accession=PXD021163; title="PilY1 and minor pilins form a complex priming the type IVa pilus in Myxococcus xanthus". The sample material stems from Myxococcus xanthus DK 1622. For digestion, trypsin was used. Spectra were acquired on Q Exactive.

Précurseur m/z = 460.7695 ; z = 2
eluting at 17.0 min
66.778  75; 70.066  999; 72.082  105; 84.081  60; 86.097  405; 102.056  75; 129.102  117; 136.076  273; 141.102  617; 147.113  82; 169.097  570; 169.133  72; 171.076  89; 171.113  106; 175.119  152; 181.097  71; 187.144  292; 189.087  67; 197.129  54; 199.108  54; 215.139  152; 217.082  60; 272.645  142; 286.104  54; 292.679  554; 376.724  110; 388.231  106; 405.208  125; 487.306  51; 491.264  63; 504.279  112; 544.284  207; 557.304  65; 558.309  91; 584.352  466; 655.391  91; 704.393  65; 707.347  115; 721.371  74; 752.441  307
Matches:
1. PAPAPVAAAR | secure
Mods: none | Chemical formula: C41H69N13O11 | Precursor error: +0.5 ppm | Matched intensity: 59% | Bonds covered: 5 of 9 | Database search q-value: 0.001 | From protein: FHA domain protein (MXAN_4648, Q1D3F9) | Residues the ladder does not order: P1-A2, P5-V6
What each peak is: 175.12 -> y1 | 388.23 -> y4 | 584.35 -> y6 | 292.68 -> y6^2+ | 655.39 -> y7 | 752.44 -> y8 | 376.72 -> y8^2+ | 169.10 -> b2 | 141.10 -> a2 | 169.13 -> int PV-28 | 171.11 -> int VA | 197.13 -> int PV | 70.07 -> P immonium | 72.08 -> V immonium